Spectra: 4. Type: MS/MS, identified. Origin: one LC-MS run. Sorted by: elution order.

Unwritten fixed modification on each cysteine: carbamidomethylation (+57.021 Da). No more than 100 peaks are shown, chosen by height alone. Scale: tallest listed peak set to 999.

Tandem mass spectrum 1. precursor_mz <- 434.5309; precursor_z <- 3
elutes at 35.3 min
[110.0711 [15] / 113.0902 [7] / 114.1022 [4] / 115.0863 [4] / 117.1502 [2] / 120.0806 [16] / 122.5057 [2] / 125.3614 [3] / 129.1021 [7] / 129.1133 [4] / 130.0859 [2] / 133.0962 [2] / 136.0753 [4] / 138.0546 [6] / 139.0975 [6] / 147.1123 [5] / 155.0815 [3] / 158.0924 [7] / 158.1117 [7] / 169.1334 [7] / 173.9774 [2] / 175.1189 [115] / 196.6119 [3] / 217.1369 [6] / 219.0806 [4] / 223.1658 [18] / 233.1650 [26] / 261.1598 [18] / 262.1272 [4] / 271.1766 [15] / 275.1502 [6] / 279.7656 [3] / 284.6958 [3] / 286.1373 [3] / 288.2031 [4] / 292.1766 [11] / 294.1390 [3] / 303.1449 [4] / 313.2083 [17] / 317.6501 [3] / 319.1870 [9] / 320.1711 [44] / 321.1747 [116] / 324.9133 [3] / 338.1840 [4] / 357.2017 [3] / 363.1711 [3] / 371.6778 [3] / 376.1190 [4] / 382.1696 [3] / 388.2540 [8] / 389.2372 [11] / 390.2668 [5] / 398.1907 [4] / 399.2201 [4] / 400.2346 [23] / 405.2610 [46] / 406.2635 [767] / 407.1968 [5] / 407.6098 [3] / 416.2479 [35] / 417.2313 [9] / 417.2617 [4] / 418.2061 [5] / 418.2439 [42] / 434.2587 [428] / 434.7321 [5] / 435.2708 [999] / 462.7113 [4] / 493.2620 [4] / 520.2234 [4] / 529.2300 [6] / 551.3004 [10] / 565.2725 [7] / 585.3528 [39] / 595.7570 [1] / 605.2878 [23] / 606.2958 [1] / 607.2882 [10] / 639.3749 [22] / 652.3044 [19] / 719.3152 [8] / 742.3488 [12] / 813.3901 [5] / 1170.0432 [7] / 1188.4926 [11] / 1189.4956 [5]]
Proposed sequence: IMDEAHTEAER, probability 0.90
Formula: C52H84N16O21S
Observed mass: 1300.571 Da
Ions assigned:
110.0711	Imm-H
129.1133	Imm-R
158.0924	y1-NH3
175.1189	y1
217.1369	a2
294.1390	y5-H2O^2
303.1449	y5^2
363.1711	y6-NH3^2
371.6778	y6^2
398.1907	y7-H2O^2
407.1968	y7^2
462.7113	y8-H2O^2
520.2234	y9-H2O^2
529.2300	y9^2
605.2878	y5
606.2958	y5 13C
742.3488	y6
813.3901	y7
1188.4926	y10
1189.4956	y10 13C

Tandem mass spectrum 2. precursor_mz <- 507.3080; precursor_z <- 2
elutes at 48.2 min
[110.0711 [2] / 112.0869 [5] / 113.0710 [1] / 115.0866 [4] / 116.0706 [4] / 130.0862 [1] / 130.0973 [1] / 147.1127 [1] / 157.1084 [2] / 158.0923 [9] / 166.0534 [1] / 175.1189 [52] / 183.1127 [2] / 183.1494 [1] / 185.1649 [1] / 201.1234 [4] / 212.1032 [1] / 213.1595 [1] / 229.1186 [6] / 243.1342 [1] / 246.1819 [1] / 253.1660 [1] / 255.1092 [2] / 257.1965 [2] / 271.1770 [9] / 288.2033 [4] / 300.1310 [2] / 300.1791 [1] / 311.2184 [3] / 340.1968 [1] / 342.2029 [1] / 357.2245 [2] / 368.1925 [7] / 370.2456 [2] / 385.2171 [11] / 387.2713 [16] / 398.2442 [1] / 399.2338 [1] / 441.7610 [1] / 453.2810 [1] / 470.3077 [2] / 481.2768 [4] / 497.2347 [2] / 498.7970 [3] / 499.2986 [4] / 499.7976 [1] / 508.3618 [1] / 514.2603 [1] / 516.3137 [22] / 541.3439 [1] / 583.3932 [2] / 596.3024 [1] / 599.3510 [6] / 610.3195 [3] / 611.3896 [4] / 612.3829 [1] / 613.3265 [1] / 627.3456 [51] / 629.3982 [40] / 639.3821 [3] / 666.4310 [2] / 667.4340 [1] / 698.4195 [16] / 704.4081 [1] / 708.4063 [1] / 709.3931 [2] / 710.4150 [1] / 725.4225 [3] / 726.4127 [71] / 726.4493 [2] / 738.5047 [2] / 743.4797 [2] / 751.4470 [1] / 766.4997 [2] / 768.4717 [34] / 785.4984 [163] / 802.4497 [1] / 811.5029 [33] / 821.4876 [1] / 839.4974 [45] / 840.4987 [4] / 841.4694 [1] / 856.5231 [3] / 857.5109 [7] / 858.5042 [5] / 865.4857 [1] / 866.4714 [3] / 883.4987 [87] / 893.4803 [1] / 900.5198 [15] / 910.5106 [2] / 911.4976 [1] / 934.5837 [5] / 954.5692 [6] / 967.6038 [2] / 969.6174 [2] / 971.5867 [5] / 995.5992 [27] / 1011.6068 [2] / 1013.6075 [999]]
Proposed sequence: IDRIEVIR, probability 0.99
Formula: C44H80N14O13
Observed mass: 1012.601 Da
Ions assigned:
112.0869	Imm-R-NH3
157.1084	y1-H2O
158.0923	y1-NH3
175.1189	y1
201.1234	a2
229.1186	b2
271.1770	y2-NH3
288.2033	y2
342.2029	internal-IEV
357.2245	a3
368.1925	b3-NH3
370.2456	y3-NH3
385.2171	b3
387.2713	y3
399.2338	internal-RIE
441.7610	y7-H2O^2
481.2768	b4-NH3
498.7970	prec-NH3^2
514.2603	internal-DRIE
516.3137	y4
599.3510	a5
610.3195	b5-NH3
611.3896	y5-H2O
627.3456	b5
629.3982	y5
698.4195	a6
708.4063	b6-H2O
709.3931	b6-NH3
726.4127	b6
768.4717	y6-NH3
785.4984	y6
811.5029	a7
821.4876	b7-H2O
839.4974	b7
840.4987	b7 13C
883.4987	y7-NH3
900.5198	y7
1013.6075	prec

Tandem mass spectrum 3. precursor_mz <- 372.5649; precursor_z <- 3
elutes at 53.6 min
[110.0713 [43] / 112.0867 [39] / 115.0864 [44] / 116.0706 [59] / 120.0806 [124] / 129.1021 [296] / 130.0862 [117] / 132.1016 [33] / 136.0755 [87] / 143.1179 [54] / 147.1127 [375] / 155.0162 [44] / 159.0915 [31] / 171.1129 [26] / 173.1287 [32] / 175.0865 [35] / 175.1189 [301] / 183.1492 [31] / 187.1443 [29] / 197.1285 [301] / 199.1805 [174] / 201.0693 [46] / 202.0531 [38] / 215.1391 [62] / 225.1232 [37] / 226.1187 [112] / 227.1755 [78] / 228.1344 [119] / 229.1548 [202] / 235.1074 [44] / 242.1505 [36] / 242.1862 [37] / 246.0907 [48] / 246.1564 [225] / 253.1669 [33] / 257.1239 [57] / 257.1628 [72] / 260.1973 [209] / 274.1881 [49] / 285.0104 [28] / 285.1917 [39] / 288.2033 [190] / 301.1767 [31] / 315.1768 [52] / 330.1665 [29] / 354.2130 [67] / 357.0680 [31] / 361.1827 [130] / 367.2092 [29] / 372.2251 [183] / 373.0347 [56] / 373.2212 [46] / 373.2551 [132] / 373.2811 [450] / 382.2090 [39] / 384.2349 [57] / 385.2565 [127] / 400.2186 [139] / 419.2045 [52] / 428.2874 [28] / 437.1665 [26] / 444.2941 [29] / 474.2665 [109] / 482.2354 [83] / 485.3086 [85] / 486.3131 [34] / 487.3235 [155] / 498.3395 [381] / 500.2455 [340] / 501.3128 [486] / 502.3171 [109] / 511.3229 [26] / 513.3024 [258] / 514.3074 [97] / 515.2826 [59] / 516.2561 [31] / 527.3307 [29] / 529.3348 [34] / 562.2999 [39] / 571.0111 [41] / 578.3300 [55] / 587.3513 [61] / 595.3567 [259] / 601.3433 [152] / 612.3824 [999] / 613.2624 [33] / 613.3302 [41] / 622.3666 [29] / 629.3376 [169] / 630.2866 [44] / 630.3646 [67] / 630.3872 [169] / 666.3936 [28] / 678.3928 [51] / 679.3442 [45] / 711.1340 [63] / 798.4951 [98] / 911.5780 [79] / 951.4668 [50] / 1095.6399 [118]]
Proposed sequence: KVSITLIDAR, probability 0.90
Formula: C49H90N14O15
Observed mass: 1114.673 Da
Ions assigned:
112.0867	Imm-R-NH3
175.1189	y1
246.1564	y2
361.1827	y3
428.2874	b4
474.2665	y4
511.3229	b5-H2O
529.3348	b5
587.3513	y5
Probably co-isolated: DFRPIIPQK, 3+, precursor 371.89. Ions: y1 147.1127, y3 372.2251, b3 419.2045, y4 485.3086, b4 516.2561, b5 629.3376

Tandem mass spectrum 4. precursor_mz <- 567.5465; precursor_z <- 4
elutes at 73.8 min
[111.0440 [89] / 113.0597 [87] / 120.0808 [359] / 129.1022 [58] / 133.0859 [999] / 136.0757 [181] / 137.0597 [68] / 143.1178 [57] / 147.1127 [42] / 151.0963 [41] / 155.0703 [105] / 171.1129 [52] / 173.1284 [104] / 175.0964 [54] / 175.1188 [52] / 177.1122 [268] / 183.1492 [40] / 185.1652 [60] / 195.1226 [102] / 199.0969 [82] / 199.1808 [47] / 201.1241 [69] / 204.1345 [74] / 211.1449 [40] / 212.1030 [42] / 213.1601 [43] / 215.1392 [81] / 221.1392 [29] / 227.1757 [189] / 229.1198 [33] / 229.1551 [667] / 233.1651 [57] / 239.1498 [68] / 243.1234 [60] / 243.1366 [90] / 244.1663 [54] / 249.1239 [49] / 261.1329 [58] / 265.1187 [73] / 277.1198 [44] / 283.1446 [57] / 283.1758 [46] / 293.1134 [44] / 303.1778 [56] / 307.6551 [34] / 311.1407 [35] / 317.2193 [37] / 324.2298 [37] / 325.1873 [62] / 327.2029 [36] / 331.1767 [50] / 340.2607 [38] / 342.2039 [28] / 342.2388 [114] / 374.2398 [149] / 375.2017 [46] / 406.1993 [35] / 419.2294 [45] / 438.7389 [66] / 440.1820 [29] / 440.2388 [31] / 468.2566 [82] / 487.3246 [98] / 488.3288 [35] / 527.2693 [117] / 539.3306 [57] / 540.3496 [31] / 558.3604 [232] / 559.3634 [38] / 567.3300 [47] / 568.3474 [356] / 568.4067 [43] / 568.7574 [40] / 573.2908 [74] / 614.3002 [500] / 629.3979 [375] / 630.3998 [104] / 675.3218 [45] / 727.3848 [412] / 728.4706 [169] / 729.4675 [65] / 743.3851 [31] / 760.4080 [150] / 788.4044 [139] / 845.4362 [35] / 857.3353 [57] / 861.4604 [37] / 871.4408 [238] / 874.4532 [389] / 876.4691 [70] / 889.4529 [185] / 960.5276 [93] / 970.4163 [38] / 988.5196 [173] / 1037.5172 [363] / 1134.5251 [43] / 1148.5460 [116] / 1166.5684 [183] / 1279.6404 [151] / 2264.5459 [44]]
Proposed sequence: ANFREGLTVLEYFISSHGAR, probability 0.99
Formula: C102H155N29O30
Observed mass: 2266.157 Da
Ions assigned:
120.0808	Imm-F
136.0757	Imm-Y
175.1188	y1
243.1366	y7^3
303.1778	y3
307.6551	y6^2
342.2039	internal-VLE
406.1993	internal-LEY
440.1820	internal-EYF
440.2388	y4
527.2693	y5
614.3002	y6
675.3218	b6
727.3848	y7
760.4080	a7
788.4044	b7
861.4604	a8
871.4408	b8-H2O
874.4532	y8
889.4529	b8
960.5276	a9
988.5196	b9
1037.5172	y9
1148.5460	y10-H2O
1166.5684	y10
1279.6404	y11
Probably co-isolated: FESSSFDGLVAAIGLGK, 3+, precursor 566.63. Ions: y1 147.1127, y2 204.1345, b2 277.1198, y3 317.2193, y4 374.2398, y5 487.3246, y6 558.3604, y7 629.3979, y8 728.4706, b8 857.3353, b9 970.4163

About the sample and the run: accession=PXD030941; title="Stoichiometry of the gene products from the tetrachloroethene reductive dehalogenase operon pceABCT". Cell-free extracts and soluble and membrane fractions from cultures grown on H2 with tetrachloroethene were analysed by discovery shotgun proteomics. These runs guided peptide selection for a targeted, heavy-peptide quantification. The protease used was trypsin. Run on Orbitrap Exploris 480.